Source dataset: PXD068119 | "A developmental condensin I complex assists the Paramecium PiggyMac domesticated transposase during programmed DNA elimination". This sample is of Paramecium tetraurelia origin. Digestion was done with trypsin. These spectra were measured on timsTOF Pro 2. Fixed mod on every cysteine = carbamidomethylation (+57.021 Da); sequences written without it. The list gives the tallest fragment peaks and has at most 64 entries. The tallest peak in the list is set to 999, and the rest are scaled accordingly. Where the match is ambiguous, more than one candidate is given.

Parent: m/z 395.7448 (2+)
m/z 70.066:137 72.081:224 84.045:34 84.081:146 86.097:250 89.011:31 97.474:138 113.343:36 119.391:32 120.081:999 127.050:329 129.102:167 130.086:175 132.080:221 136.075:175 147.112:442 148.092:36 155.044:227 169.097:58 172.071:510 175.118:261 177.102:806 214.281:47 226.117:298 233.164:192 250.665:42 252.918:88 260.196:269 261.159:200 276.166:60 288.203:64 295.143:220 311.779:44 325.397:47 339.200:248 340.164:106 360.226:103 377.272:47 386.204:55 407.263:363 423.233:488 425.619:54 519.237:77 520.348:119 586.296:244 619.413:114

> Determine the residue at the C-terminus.
It is lysine (K).

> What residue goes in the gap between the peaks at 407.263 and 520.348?
Between the peaks lies a gap of 113.085, matching leucine or isoleucine (L/I), for which the residue mass is 113.084.

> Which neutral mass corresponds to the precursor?
789.475 Da = 2 × (m/z − 1.00728).

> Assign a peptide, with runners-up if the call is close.
GNVLFIK
Probability correct: 95%

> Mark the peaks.
72.081 [imm. V], 84.081 [imm. K-NH3], 86.097 [imm. L/I], 120.081 [imm. F], 129.102 [y1-H2O], 130.086 [y1-NH3], 147.112 [y1], 155.044 [b2-NH3], 172.071 [b2], 233.164 [int LF-CO], 260.196 [y2], 261.159 [int LF], 360.226 [int VLF], 407.263 [y3], 520.348 [y4], 619.413 [y5]